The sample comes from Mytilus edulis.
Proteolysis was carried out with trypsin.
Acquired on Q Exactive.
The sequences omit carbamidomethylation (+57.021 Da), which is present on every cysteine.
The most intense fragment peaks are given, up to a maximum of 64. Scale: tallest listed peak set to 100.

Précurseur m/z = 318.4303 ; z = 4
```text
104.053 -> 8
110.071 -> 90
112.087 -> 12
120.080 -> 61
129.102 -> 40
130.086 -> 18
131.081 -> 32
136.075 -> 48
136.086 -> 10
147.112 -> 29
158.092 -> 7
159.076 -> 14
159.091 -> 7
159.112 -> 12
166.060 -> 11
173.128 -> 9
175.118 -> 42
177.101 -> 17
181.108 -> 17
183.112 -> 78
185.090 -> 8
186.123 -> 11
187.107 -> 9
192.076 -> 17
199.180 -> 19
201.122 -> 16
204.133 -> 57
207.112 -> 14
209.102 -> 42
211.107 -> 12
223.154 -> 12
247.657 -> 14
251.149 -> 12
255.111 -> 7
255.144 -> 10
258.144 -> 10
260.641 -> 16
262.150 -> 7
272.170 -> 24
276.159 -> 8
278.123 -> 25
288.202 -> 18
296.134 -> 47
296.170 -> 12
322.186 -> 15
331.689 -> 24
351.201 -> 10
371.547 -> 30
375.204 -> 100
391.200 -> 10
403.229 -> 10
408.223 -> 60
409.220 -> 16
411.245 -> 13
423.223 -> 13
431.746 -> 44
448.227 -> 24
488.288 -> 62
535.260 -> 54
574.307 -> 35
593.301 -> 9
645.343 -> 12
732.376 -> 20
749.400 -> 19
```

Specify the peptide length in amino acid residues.
Its length is 11 residues.

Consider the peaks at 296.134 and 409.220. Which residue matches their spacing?
The gap amounts to 113.086; the matching residue is leucine or isoleucine (L/I) at residue mass 113.084.

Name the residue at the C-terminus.
Arginine, i.e. R.

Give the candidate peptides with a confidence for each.
1) SAHLISAYRPR (99%)

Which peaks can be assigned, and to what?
[(110.07, "imm H"), (112.09, "imm R-17"), (131.08, "a2"), (136.08, "imm Y"), (158.09, "y1-17"), (159.08, "b2"), (173.13, "internal IS-28"), (175.12, "y1"), (181.11, "internal AH-28"), (183.11, "internal IS-18"), (201.12, "internal IS"), (209.10, "internal AH"), (223.15, "internal HL-28"), (251.15, "internal HL"), (255.14, "y2-17"), (272.17, "y2"), (278.12, "b3-18"), (296.13, "b3"), (296.17, "y4^2+"), (322.19, "internal AHL"), (331.69, "y5^2+"), (371.55, "y9^3+"), (375.20, "y6^2+"), (409.22, "b4"), (411.25, "y3-17"), (431.75, "y7^2+"), (488.29, "y8^2+"), (574.31, "y4-17"), (645.34, "y5-17"), (732.38, "y6-17"), (749.40, "y6")]

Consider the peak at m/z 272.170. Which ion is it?
At m/z 272.170: y2, corresponding to the last 2 residues (PR), charge 1+.

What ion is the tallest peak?
The signal at m/z 375.204 is annotated y6^2+: the last 6 residues (SAYRPR), charge 2+.

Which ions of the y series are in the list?
y1, y2, y4, y5, y6, y7, y8 and y9.

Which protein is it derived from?
Pyruvate kinase (MEDL_53070, A0A8S3U4G4), residues 508 to 518.